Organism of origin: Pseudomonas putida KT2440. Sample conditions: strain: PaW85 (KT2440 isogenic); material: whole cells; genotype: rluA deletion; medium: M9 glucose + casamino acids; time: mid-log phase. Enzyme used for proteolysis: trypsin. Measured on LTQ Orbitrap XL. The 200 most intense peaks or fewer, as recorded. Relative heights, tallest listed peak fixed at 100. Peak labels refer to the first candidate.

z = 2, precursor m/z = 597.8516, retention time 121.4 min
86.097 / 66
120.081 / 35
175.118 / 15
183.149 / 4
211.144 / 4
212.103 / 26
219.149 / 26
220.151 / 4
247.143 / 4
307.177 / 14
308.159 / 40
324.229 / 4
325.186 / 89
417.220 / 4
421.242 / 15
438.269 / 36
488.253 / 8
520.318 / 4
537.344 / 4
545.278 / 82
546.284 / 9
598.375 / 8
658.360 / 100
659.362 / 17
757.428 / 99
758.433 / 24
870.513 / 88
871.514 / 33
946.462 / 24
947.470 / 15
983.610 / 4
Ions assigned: 86.097 [imm. L/I] | 175.118 [y1] | 183.149 [int(PI-CO)] | 211.144 [int(PI)] | 212.103 [b2] | 307.177 [b3-H2O] | 308.159 [b3-NH3] | 324.229 [int(PIL)] | 325.186 [b3] | 417.220 [y4] | 421.242 [b4-NH3] | 438.269 [b4] | 488.253 [y5] | 520.318 [b5-NH3] | 537.344 [b5] | 545.278 [y6] | 546.284 [y6 13C] | 658.360 [y7] | 659.362 [y7 13C] | 757.428 [y8] | 758.433 [y8 13C] | 870.513 [y9] | 871.514 [y9 13C] | 983.610 [y10]
Suggested sequence: NPILVIGAGANR (prob. 99%)
Theoretical neutral mass: 1193.6881 Da; Matched intensity: 87%; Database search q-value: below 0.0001; Protein match: Acetolactate synthase (PP_1157, Q877U6); Location: 199-210; Species: Pseudomonas putida; Neutral mass: 1193.689 Da; Residues the ladder does not order: N1-P2, G9-N11